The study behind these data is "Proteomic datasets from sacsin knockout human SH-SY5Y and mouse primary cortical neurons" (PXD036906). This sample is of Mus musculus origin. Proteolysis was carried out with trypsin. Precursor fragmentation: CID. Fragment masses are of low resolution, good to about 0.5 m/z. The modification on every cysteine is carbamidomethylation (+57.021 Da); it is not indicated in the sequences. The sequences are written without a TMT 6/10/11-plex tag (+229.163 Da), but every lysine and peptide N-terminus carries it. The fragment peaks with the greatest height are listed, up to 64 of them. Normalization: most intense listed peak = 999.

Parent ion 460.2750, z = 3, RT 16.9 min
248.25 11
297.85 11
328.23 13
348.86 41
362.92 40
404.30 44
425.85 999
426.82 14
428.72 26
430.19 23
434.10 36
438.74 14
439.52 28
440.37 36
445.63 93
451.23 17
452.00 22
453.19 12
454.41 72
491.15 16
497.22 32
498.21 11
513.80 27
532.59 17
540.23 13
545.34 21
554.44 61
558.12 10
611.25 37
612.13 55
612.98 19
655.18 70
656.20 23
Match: RQPLPQGTPR (prob. 99%)
Theoretical neutral mass: 1377.8044 Da | Cleavages seen: 4 of 9 | Species: Mus musculus | Measured neutral mass: 1377.803 Da | Stretches of unproven order: R1-P3, P5-Q6, G7-T8, P9-R10
Ion assignments: 430.19 (y4), 554.44 (b8++), 611.25 (b3), 655.18 (y6), 656.20 (y6 M+1)